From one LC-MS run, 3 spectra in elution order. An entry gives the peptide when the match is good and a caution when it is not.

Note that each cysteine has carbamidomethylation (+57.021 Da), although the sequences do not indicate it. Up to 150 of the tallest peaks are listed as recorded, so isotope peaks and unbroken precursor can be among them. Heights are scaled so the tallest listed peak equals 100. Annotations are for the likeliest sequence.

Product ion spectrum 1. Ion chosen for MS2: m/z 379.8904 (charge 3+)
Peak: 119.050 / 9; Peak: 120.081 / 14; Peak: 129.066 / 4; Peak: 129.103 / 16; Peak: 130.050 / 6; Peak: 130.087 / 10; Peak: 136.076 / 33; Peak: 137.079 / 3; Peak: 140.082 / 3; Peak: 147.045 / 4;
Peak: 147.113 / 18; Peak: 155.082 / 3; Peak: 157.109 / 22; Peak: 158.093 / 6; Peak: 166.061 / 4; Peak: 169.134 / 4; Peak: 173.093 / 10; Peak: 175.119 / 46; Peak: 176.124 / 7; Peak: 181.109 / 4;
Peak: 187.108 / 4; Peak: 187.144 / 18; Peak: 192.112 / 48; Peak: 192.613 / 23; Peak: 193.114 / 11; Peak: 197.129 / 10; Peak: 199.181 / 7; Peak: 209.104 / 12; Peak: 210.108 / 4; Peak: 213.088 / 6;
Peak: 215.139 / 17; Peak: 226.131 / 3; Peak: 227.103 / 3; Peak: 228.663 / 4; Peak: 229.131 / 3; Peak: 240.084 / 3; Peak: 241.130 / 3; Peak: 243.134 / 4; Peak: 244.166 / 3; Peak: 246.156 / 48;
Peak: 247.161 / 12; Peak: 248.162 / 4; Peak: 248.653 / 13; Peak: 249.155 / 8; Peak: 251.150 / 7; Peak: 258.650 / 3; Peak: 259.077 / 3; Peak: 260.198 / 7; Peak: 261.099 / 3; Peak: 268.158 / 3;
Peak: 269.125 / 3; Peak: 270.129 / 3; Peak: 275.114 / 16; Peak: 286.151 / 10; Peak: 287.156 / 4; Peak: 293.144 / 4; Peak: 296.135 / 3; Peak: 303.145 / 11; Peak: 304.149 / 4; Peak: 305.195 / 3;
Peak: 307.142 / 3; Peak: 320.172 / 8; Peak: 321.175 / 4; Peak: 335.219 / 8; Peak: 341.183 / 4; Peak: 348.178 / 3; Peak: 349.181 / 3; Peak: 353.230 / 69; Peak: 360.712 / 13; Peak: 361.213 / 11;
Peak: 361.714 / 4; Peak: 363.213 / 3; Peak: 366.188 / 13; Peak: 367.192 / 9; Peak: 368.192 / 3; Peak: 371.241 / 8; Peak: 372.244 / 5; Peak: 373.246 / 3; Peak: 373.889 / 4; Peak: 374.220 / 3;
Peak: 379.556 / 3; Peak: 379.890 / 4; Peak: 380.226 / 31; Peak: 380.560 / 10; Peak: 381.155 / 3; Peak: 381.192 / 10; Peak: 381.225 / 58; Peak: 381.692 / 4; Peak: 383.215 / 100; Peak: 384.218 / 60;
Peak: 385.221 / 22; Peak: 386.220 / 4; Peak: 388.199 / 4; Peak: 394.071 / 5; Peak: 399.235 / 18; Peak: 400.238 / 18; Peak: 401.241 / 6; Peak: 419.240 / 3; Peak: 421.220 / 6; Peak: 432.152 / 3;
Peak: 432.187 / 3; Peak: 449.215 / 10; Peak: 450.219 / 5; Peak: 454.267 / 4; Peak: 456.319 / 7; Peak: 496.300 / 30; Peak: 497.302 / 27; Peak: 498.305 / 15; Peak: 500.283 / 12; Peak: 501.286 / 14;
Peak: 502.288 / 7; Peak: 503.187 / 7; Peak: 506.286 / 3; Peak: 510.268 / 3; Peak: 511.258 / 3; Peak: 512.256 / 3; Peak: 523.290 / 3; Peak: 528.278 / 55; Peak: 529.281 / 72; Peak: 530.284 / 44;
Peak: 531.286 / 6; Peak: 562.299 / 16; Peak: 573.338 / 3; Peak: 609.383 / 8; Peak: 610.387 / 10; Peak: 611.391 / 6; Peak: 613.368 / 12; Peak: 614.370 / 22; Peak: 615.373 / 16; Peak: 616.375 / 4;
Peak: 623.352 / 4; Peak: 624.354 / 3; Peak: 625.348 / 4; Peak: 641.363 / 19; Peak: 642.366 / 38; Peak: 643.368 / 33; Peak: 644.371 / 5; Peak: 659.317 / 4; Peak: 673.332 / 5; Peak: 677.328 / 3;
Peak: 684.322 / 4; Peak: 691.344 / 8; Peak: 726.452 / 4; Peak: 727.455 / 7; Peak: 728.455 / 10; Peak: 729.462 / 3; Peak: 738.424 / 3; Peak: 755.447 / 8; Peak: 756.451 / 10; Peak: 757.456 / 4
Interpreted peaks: 175.119 = y1, 246.156 = y2, 383.215 = y3, 192.112 = y3++, 496.300 = y4, 248.653 = y4++, 130.050 = b1, 642.366 = b5, 755.447 = b6, 157.109 = y1-H2O, 158.093 = y1-NH3, 229.131 = y2-NH3, 366.188 = y3-NH3, 213.088 = b2-H2O, 625.348 = b5-NH3, 738.424 = b6-NH3, 614.370 = a5, 727.455 = a6, 373.889 = parent-H2O+++, 379.890 = parent+++, 176.124 = y1 M+1, 192.613 = y3++ M+1, 193.114 = y3++ M+2, 247.161 = y2 M+1, 248.162 = y2 M+2, 249.155 = y4++ M+1, 374.220 = parent-H2O+++ M+1, 615.373 = a5 M+1, 616.375 = a5 M+2
Candidate: [Acetyl]-STVRRLHAR
Estimated probability: 0.90
Also possible: -
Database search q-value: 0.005

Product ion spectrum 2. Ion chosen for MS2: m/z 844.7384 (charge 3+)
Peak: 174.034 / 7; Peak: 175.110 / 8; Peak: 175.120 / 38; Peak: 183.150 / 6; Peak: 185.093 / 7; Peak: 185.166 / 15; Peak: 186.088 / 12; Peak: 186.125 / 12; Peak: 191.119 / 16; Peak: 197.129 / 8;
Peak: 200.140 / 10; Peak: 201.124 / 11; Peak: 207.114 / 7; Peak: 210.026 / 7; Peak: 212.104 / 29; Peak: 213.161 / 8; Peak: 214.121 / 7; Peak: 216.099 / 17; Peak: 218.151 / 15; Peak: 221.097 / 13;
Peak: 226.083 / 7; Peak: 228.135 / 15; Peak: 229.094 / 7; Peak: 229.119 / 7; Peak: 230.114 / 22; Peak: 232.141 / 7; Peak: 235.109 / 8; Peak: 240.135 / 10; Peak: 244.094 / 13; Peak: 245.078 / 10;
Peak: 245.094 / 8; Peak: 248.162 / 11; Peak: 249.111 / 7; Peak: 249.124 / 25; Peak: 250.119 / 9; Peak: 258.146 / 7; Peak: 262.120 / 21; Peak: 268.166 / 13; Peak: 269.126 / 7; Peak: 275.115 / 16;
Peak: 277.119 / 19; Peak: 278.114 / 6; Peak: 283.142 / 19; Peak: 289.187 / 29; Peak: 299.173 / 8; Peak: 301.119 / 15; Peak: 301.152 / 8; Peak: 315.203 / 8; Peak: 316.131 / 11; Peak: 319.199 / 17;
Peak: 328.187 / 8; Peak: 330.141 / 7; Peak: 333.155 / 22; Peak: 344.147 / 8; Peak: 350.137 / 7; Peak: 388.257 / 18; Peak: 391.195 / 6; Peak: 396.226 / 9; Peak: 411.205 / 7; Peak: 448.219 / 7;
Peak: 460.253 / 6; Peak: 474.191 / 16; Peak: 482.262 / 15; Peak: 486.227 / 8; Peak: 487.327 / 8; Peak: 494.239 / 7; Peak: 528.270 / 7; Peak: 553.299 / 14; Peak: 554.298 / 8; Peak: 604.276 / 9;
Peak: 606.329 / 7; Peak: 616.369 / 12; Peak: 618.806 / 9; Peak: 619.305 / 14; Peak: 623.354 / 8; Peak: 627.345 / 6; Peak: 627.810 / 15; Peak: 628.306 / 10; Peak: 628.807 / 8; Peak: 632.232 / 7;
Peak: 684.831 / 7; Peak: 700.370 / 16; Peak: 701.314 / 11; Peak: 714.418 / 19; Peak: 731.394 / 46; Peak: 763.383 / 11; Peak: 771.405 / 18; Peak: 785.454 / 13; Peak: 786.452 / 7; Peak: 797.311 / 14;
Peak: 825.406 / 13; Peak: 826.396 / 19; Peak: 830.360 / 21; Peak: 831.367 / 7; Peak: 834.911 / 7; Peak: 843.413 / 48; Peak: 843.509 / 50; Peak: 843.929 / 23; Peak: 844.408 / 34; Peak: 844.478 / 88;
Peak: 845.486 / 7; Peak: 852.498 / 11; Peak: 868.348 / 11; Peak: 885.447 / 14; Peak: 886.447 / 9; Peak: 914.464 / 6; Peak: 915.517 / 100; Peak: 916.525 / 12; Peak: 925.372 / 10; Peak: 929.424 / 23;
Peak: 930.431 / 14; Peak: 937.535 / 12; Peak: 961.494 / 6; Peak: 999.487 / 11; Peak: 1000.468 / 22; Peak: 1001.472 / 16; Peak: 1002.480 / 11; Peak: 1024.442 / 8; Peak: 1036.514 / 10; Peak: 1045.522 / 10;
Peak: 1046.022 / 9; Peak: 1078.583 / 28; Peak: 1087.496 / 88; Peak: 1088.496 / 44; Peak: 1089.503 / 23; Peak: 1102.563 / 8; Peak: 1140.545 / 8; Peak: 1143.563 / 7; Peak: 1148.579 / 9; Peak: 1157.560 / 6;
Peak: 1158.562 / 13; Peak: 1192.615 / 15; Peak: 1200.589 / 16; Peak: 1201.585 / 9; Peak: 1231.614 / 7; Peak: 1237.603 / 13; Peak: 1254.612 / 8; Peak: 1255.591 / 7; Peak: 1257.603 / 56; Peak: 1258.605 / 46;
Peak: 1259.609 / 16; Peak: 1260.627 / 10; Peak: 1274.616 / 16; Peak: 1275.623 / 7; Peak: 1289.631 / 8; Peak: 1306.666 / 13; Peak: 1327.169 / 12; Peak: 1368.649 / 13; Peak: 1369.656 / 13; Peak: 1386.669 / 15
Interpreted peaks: 218.151 = y2, 289.187 = y3, 388.257 = y4, 487.327 = y5, 616.369 = y6, 731.394 = y7, 915.517 = y9, 1078.583 = y10, 1192.615 = y11, 1306.666 = y12, 277.119 = b2, 797.311 = b6, 868.348 = b7, 925.372 = b8, 1024.442 = b9, 200.140 = y2-H2O, 201.124 = y2-NH3, 1289.631 = y12-NH3, 249.124 = a2, 228.135 = int AGV, 240.135 = int GVT-H2O, 258.146 = int GVT, 328.187 = int EVV, 330.141 = int TNN, 344.147 = int DEV, 350.137 = int N[Deamidated]YA, 916.525 = y9 M+1
Candidate: FENQN[Deamidated]YAGVTTNNYALDEVVAAK
Estimated probability: 0.45
Also possible: FEN[Deamidated]QNYAGVTTNNYALDEVVAAK, 0.45; FENQ[Deamidated]NYAGVTTNNYALDEVVAAK, 0.05

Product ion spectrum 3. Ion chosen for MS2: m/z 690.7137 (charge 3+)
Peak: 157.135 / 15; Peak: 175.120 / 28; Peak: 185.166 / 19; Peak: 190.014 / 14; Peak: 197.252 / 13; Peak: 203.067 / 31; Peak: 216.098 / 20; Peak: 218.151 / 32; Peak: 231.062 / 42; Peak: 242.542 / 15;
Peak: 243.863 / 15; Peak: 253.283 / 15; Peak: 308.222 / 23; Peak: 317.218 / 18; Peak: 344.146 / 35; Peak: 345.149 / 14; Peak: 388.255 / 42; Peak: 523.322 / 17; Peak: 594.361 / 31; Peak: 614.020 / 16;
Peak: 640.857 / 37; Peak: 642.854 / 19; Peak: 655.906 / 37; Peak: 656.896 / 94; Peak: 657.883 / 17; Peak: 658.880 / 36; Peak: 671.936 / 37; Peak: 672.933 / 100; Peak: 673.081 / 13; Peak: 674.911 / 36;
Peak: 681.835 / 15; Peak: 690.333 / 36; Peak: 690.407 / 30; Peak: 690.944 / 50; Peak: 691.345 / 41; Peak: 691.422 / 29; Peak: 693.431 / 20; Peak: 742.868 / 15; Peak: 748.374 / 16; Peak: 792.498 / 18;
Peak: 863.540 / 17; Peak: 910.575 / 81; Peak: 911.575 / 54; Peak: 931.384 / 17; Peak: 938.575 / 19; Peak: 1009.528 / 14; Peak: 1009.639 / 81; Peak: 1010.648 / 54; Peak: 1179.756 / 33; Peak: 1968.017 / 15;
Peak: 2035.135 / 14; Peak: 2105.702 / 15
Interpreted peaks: 218.151 = y2, 317.218 = y3, 388.255 = y4, 910.575 = y9, 1009.639 = y10, 1179.756 = y12, 231.062 = b2, 344.146 = b3, 693.431 = y7-H2O, 931.384 = b9-NH3, 203.067 = a2, 345.149 = b3 M+1, 911.575 = y9 M+1, 1010.648 = y10 M+1
Candidate: DDLFNTNAGIVKALVE[Dehydrated]AVAK
Estimated probability: 0.35
Also possible: -

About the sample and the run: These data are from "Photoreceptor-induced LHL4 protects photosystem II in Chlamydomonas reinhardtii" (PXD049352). The sample was taken from Chlamydomonas reinhardtii. The study examines how the LHC-like protein LHL4, induced by UV-B and blue light photoreceptor signalling in Chlamydomonas reinhardtii, protects photosystem II under light stress. Crosslinking mass spectrometry was applied to LHL4-containing blue native gel bands from thylakoids to map its interaction with monomeric photosystem II core complexes. Mildly lysed cells crosslinked with DMTMM, thylakoids purified and separated by BN-PAGE; LHL4 bands excised, re-crosslinked, in-gel digested; 180 min LC gradient, Orbitrap Exploris 480, stepped HCD, charge 3-8. Proteolysis: trypsin. The measurements were made on Orbitrap Exploris 480.